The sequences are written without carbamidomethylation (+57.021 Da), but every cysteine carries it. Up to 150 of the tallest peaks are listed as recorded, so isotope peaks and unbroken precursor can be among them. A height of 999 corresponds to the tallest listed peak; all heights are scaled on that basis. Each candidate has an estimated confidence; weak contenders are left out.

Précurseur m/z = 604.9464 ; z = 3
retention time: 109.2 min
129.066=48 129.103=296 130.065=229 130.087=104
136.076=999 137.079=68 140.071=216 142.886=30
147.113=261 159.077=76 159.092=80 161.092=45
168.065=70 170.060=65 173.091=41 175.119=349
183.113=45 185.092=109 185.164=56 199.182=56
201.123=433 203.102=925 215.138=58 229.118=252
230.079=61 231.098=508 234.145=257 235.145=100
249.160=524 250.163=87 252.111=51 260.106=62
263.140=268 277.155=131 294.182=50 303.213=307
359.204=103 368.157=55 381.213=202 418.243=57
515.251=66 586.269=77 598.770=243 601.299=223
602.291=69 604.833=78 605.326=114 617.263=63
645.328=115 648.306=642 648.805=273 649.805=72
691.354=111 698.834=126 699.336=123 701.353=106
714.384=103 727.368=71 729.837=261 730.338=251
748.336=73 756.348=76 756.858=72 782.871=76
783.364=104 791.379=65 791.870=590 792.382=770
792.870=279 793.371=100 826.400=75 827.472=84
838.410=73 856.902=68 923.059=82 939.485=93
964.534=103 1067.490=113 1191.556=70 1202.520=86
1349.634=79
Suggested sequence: TEADNTGCHLIGYFSK - 0.99
Mods: only the fixed ones
Calculated mass: 1811.8148 Da
Bond coverage: 10 of 15
Annotated peaks: y(1)-H2O = 129.103, y(1)-NH3 = 130.087, immonium Y = 136.076, immonium Y iso1 = 137.079, y(1) = 147.113, a(2) = 203.102, b(2) = 231.098, y(2) = 234.145, y(3) = 381.213, y(5) = 601.299, y(12) 2+ = 698.834, y(12) 2+ iso1 = 699.336, y(6) = 714.384, y(13) 2+ = 756.348, y(14)-H2O 2+ = 782.871, y(14)-NH3 2+ = 783.364, y(14) 2+ = 791.870, y(7) = 827.472, y(8) = 964.534

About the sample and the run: The sample analysed here came from Homo sapiens. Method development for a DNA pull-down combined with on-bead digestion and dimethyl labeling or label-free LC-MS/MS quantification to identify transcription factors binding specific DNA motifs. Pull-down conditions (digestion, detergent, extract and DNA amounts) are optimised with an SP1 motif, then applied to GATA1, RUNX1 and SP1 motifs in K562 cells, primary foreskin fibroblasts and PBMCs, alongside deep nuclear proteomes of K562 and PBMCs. Fragmentation: HCD.